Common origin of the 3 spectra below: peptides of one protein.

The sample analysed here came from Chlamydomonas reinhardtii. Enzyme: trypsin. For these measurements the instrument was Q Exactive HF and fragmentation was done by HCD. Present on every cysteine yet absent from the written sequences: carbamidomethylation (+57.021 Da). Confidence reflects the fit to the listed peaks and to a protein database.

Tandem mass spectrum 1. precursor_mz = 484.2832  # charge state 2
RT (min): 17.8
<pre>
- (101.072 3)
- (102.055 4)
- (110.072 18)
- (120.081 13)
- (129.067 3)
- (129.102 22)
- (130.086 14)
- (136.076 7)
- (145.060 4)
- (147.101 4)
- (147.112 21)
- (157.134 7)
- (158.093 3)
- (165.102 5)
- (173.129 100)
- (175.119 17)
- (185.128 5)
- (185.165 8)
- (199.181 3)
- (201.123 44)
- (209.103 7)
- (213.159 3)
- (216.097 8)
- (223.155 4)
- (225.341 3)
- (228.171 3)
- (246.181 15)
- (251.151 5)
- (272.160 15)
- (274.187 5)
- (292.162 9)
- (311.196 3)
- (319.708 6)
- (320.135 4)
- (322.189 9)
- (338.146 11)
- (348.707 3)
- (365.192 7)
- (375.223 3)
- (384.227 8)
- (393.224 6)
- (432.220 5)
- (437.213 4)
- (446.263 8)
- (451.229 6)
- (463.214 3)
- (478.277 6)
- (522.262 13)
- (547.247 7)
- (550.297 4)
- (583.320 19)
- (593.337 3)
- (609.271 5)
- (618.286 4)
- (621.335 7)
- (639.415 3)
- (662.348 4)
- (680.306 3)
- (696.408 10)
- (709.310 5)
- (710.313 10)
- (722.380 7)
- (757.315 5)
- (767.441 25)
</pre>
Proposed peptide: SLALHAEVK (confidence 0.99)
Fragment assignments:
imm E	102.06
imm H	110.07
y1-H2O	129.10
y1-NH3	130.09
y1	147.11
int(LA-CO)	157.13
a2	173.13
int(LA)	185.13
b2	201.12
int(HA)	209.10
int(LH-CO)	223.16
y2-H2O	228.17
y2	246.18
int(LH)	251.15
b3	272.16
y5 2+	292.16
int(HAE-H2O)	320.14
int(ALH)	322.19
int(HAE)	338.15
y6 2+	348.71
y3	375.22
y7 2+	384.23
int(ALHA)	393.22
int(HAEV)	437.21
y4	446.26
int(LHAE)	451.23
y5	583.32
b6	593.34
y6	696.41
b7	722.38
y7	767.44

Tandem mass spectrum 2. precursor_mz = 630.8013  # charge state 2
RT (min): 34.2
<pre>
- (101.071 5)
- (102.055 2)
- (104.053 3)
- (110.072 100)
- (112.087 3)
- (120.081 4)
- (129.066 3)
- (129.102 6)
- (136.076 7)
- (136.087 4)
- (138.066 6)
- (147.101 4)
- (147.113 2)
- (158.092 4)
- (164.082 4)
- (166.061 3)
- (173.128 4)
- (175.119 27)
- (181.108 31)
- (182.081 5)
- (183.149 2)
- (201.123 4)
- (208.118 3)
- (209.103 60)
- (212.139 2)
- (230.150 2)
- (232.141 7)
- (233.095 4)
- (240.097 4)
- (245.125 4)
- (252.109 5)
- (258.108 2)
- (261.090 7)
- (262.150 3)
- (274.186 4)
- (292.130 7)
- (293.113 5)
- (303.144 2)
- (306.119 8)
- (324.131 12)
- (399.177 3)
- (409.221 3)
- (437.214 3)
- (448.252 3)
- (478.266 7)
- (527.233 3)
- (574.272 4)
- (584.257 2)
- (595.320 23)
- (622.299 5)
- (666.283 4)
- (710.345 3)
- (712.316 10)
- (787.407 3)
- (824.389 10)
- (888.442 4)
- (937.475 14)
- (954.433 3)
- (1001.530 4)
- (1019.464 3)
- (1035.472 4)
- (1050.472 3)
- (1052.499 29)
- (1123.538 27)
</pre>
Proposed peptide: HADLNDFSVSR (confidence 0.99)
Fragment assignments:
imm H	110.07
imm R-NH3	112.09
imm F	120.08
y1-NH3	158.09
y1	175.12
a2	181.11
b2	209.10
y2-NH3	245.13
y2	262.15
b3-H2O	306.12
b3	324.13
a4	409.22
b4	437.21
y4	448.25
y5	595.32
b6	666.28
y6	710.35
y7	824.39
y8	937.48
y9-NH3	1035.47
y9	1052.50
y10	1123.54

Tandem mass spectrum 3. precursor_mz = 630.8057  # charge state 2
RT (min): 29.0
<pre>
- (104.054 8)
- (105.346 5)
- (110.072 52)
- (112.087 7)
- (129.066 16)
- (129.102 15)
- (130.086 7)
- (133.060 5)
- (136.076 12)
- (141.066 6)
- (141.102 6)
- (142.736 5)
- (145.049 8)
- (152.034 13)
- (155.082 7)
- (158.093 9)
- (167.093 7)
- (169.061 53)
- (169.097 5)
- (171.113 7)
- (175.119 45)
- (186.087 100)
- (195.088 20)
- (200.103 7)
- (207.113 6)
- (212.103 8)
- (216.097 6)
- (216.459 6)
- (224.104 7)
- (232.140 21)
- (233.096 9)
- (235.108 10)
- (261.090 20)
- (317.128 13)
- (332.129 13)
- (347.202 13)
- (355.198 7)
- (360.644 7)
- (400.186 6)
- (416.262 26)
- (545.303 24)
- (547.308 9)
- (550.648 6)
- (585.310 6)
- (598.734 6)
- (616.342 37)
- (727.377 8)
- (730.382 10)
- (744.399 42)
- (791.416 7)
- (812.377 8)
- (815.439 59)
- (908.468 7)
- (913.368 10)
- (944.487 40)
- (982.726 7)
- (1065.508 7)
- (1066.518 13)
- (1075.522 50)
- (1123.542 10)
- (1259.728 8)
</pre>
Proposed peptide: GQMEAQAEALGR (confidence 0.99)
Fragment assignments:
imm M	104.05
imm R-NH3	112.09
a2	158.09
b2-NH3	169.06
int(LG)	171.11
y1	175.12
b2	186.09
int(AQ)	200.10
y2	232.14
int(ME-CO)	233.10
int(ME)	261.09
b3	317.13
int(MEA)	332.13
int(EAQA)	400.19
y4	416.26
y5	545.30
y6	616.34
y7-NH3	727.38
y7	744.40
y8	815.44
y9	944.49
y10	1075.52

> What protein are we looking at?
Translin-associated factor X-interacting protein 1 N-terminal domain-containing protein (CHLRE_14g627650v5, A0A2K3CYI2).

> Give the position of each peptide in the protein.
SLALHAEVK (77-85), GQMEAQAEALGR (188-199), HADLNDFSVSR (274-284).

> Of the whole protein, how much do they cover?
Coverage: 32 of 889 residues, 4%.